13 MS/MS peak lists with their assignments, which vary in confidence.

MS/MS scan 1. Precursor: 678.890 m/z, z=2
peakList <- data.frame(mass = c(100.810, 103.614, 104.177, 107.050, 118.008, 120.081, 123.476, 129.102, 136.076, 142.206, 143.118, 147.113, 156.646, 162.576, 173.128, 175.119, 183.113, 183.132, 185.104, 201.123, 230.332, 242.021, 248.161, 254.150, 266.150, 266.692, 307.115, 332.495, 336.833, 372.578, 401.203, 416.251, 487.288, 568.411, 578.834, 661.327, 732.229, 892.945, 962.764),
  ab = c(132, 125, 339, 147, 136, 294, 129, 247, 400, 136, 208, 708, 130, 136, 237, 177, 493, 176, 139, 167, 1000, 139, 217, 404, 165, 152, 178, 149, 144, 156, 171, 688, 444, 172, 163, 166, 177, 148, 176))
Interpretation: LSAELLKDAPATK (prob. 99%)
Ions assigned:
m/z 129.102: y1-H2O
m/z 147.113: y1
m/z 173.128: a2
m/z 183.113: b2-H2O
m/z 201.123: b2
m/z 248.161: y2
m/z 254.150: b3-H2O
m/z 401.203: b4
m/z 416.251: y4
m/z 487.288: y5
m/z 578.834: y11++

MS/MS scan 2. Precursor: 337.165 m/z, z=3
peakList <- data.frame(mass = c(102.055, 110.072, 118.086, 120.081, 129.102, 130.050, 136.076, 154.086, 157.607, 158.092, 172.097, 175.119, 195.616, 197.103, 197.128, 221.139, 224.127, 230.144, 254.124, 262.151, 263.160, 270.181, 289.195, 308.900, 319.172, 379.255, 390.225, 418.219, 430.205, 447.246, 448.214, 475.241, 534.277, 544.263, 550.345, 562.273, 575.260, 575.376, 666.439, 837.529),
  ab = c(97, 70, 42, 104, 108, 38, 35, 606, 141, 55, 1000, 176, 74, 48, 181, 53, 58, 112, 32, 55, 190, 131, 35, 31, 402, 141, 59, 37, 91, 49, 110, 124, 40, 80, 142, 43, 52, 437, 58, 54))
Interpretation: GRGFGSEGSR (prob. 99%)
Ions assigned:
m/z 102.055: imm(E)
m/z 120.081: imm(F)
m/z 158.092: y1-NH3
m/z 175.119: y1
m/z 197.103: b2-NH3
m/z 254.124: b3-NH3
m/z 262.151: y2
m/z 319.172: y3
m/z 390.225: a4
m/z 418.219: b4
m/z 430.205: y4-H2O
m/z 447.246: a5
m/z 448.214: y4
m/z 475.241: b5
m/z 534.277: a6
m/z 544.263: b6-H2O
m/z 562.273: b6

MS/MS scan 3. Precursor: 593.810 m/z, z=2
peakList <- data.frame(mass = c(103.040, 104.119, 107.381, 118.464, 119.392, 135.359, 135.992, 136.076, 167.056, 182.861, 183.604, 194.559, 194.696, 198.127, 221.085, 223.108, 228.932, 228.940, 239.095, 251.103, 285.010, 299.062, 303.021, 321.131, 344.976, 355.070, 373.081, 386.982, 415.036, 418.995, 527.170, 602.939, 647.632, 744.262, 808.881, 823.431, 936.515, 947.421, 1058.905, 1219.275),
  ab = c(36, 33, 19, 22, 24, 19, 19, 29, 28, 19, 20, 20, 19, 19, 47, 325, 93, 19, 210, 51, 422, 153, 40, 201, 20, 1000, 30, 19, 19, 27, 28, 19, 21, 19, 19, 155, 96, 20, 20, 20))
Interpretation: SYISANVTGFK (prob. 60%)
Ions assigned:
m/z 136.076: imm(Y)
m/z 223.108: a2
m/z 251.103: b2
m/z 823.431: y8
m/z 936.515: y9

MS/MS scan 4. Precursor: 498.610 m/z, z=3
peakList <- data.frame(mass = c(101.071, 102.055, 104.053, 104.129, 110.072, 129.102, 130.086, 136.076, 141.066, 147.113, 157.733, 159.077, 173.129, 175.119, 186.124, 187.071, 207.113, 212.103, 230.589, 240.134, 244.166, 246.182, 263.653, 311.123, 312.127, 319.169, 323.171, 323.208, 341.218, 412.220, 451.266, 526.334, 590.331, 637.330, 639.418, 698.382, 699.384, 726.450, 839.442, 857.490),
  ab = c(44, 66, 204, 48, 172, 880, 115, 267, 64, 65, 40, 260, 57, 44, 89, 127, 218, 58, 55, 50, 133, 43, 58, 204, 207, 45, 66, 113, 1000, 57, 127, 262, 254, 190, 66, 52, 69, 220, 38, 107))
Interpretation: GEKPPQMSLGKPPK (prob. 99%)
Ions assigned:
m/z 101.071: imm(Q)
m/z 102.055: imm(E)
m/z 104.053: imm(M)
m/z 129.102: y1-H2O
m/z 130.086: y1-NH3
m/z 147.113: y1
m/z 159.077: a2
m/z 186.124: internal-GK
m/z 187.071: b2
m/z 244.166: y2
m/z 319.169: b6++
m/z 323.171: internal-PPQ
m/z 323.208: y3-H2O
m/z 341.218: y3
m/z 412.220: b4
m/z 451.266: internal-KPPQ
m/z 526.334: y5
m/z 590.331: y11++
m/z 637.330: b6
m/z 639.418: y6
m/z 726.450: y7
m/z 857.490: y8

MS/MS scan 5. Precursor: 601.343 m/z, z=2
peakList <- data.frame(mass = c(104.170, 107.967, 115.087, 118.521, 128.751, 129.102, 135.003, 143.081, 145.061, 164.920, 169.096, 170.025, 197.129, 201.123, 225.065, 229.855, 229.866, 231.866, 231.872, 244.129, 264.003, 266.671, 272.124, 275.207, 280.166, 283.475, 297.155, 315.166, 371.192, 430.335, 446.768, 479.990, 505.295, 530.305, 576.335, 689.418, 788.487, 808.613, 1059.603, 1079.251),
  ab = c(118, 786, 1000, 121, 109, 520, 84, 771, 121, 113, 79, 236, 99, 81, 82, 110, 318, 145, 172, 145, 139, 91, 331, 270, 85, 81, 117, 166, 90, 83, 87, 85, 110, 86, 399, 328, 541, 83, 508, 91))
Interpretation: LNADVLKTAEK (prob. 90%)
Ions assigned:
m/z 129.102: y1-H2O
m/z 576.335: y5
m/z 689.418: y6
m/z 788.487: y7

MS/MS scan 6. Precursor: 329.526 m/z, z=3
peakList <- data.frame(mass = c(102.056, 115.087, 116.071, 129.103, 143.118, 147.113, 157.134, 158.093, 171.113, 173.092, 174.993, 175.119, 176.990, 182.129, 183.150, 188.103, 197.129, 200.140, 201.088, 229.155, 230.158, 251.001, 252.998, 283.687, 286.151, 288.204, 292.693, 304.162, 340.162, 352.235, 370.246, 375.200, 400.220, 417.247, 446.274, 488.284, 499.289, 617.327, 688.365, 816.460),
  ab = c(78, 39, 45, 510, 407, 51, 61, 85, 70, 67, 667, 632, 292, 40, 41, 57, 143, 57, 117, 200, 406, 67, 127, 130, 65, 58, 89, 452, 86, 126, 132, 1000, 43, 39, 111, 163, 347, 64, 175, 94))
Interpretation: GLKAELAER (prob. 99%)
Ions assigned:
m/z 102.056: imm(E)
m/z 143.118: a2
m/z 158.093: y1-NH3
m/z 171.113: b2
m/z 173.092: internal-AE-CO
m/z 175.119: y1
m/z 188.103: y3++
m/z 200.140: internal-KA
m/z 201.088: internal-AE
m/z 286.151: y2-H2O
m/z 304.162: y2
m/z 352.235: b4-H2O
m/z 370.246: b4
m/z 375.200: y3
m/z 400.220: y7-NH3++
m/z 488.284: y4
m/z 499.289: b5
m/z 617.327: y5
m/z 688.365: y6
m/z 816.460: y7

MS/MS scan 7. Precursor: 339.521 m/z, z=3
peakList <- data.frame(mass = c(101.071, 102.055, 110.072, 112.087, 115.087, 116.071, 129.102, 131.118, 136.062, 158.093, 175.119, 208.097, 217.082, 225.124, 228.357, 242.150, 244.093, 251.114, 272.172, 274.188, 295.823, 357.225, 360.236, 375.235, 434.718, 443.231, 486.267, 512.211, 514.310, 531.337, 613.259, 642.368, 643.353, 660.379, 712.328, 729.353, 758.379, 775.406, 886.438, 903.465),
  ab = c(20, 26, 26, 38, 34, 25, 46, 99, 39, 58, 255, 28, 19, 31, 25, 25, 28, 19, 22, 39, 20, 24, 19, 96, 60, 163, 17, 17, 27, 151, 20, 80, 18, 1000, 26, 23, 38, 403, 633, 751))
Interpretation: LQDERTVR (prob. 99%)
Ions assigned:
m/z 101.071: imm(Q)
m/z 102.055: imm(E)
m/z 112.087: imm(R-NH3)
m/z 158.093: y1-NH3
m/z 175.119: y1
m/z 225.124: b2-NH3
m/z 242.150: b2
m/z 244.093: internal-QD
m/z 274.188: y2
m/z 357.225: y3-H2O
m/z 375.235: y3
m/z 443.231: y7-H2O++
m/z 486.267: internal-ERTV
m/z 514.310: y4-NH3
m/z 531.337: y4
m/z 642.368: y5-H2O
m/z 643.353: y5-NH3
m/z 660.379: y5
m/z 758.379: y6-NH3
m/z 775.406: y6
m/z 886.438: y7-NH3
m/z 903.465: y7

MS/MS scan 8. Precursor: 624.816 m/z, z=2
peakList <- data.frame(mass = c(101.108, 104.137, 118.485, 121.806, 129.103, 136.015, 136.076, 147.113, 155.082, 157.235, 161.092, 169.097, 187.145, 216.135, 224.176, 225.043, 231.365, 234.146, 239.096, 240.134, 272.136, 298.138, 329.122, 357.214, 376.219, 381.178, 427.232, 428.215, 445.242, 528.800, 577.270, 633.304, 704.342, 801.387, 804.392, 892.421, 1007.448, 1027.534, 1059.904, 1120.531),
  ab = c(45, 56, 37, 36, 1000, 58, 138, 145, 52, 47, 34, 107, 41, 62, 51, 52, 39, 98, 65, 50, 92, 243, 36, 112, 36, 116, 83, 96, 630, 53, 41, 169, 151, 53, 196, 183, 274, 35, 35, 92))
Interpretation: KLDSTAGMPNSK (prob. 99%)
Ions assigned:
m/z 101.108: a1
m/z 129.103: y1-H2O
m/z 147.113: y1
m/z 216.135: y2-H2O
m/z 224.176: b2-H2O
m/z 234.146: y2
m/z 357.214: b3
m/z 427.232: y4-H2O
m/z 428.215: y4-NH3
m/z 445.242: y4
m/z 633.304: y6
m/z 704.342: y7
m/z 804.392: b8
m/z 892.421: y9
m/z 1007.448: y10
m/z 1120.531: y11

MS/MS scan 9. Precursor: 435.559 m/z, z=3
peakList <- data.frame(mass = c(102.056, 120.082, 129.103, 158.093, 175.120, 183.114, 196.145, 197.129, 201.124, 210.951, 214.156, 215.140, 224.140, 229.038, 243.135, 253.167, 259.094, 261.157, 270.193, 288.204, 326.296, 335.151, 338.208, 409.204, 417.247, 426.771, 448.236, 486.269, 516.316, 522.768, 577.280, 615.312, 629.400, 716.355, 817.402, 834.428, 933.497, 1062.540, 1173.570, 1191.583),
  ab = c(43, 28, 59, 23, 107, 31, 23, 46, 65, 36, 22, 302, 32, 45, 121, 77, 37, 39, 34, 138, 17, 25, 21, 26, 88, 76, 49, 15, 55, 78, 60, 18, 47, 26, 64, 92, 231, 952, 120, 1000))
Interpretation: LEEVTRELC(cam)R (prob. 99%)
Ions assigned:
m/z 102.056: imm(E)
m/z 158.093: y1-NH3
m/z 175.120: y1
m/z 183.114: internal-VT-H2O
m/z 201.124: internal-VT
m/z 215.140: a2
m/z 243.135: b2
m/z 259.094: internal-EE
m/z 335.151: y2
m/z 409.204: y6-NH3++
m/z 448.236: y3
m/z 486.269: internal-EVTR
m/z 522.768: y8-H2O++
m/z 577.280: y4
m/z 716.355: y5-NH3
m/z 817.402: y6-NH3
m/z 834.428: y6
m/z 933.497: y7
m/z 1062.540: y8
m/z 1173.570: y9-H2O
m/z 1191.583: y9

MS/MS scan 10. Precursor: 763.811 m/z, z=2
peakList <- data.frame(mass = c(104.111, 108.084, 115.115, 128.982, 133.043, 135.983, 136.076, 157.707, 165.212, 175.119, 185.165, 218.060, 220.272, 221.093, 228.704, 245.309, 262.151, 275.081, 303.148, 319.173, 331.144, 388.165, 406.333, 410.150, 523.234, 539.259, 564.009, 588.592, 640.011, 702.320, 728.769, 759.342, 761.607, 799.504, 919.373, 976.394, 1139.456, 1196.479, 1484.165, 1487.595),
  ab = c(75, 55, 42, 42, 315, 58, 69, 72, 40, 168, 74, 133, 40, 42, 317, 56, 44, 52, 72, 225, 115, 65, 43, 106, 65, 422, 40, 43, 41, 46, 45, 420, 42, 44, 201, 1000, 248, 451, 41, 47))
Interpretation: LNC(cam)SC(cam)LNGGTC(cam)DR (prob. 90%)
Ions assigned:
m/z 133.043: imm(C(cam))
m/z 175.119: y1
m/z 388.165: b3
m/z 919.373: b8
m/z 976.394: b9
m/z 1139.456: y10

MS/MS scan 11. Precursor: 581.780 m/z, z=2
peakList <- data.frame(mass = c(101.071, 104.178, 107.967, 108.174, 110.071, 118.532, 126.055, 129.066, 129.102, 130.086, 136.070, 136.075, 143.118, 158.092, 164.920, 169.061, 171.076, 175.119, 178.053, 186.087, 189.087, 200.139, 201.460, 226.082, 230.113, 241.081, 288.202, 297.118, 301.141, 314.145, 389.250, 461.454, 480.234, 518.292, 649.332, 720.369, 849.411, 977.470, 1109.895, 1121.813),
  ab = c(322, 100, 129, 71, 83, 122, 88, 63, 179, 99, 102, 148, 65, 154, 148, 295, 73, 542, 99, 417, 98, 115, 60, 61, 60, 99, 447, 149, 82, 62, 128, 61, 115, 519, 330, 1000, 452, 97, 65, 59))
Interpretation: ANQEAMETLR (prob. 99%)
Ions assigned:
m/z 101.071: imm(Q)
m/z 158.092: a2
m/z 169.061: b2-NH3
m/z 175.119: y1
m/z 186.087: b2
m/z 288.202: y2
m/z 297.118: b3-NH3
m/z 314.145: b3
m/z 389.250: y3
m/z 480.234: y8-H2O++
m/z 518.292: y4
m/z 649.332: y5
m/z 720.369: y6
m/z 849.411: y7
m/z 977.470: y8

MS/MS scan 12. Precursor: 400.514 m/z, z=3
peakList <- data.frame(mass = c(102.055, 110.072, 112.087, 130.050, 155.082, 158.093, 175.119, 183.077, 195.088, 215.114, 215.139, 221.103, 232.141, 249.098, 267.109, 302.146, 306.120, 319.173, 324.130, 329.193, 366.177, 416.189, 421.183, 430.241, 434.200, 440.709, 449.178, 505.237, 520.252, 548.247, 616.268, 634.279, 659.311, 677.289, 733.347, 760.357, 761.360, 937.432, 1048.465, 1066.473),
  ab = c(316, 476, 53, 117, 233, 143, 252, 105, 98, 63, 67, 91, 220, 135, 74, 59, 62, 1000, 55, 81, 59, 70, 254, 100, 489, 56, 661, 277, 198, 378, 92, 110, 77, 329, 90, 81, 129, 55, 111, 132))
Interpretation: EAEHVEADSGR (prob. 99%)
Ions assigned:
m/z 102.055: a1
m/z 110.072: imm(H)
m/z 112.087: imm(R-NH3)
m/z 158.093: y1-NH3
m/z 175.119: y1
m/z 183.077: b2-H2O
m/z 215.114: y2-NH3
m/z 232.141: y2
m/z 249.098: internal-EH-H2O
m/z 267.109: internal-EH
m/z 302.146: y3-NH3
m/z 319.173: y3
m/z 366.177: internal-EHV
m/z 416.189: y4-H2O
m/z 434.200: y4
m/z 449.178: b4-H2O
m/z 505.237: y5
m/z 548.247: b5-H2O
m/z 616.268: y6-H2O
m/z 634.279: y6
m/z 677.289: b6-H2O
m/z 733.347: y7

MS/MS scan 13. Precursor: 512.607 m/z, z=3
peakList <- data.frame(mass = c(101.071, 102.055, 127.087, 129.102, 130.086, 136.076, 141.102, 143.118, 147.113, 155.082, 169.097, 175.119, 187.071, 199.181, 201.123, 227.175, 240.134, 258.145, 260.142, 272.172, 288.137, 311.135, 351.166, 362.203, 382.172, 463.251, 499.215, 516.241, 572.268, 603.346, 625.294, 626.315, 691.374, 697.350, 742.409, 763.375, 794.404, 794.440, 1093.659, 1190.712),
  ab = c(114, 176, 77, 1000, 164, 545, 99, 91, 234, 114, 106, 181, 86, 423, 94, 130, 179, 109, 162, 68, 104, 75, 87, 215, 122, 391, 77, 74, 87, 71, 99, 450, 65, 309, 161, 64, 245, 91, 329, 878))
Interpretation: LLKTDNGPAYTSQK (prob. 99%)
Ions assigned:
m/z 101.071: imm(Q)
m/z 127.087: internal-GP-CO
m/z 129.102: y1-H2O
m/z 130.086: y1-NH3
m/z 136.076: imm(Y)
m/z 141.102: internal-PA-CO
m/z 147.113: y1
m/z 155.082: internal-GP
m/z 169.097: internal-PA
m/z 199.181: a2
m/z 227.175: b2
m/z 258.145: y2-NH3
m/z 362.203: y3
m/z 463.251: y4
m/z 626.315: y5
m/z 697.350: y6
m/z 742.409: b7
m/z 794.404: y7

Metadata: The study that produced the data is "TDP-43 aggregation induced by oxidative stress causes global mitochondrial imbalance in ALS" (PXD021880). The origin of the sample is Mus musculus. Digestion protease: trypsin. The spectra were recorded on Q Exactive HF. Fragment m/z values are singly charged equivalents where a charge could be assigned, and as recorded otherwise.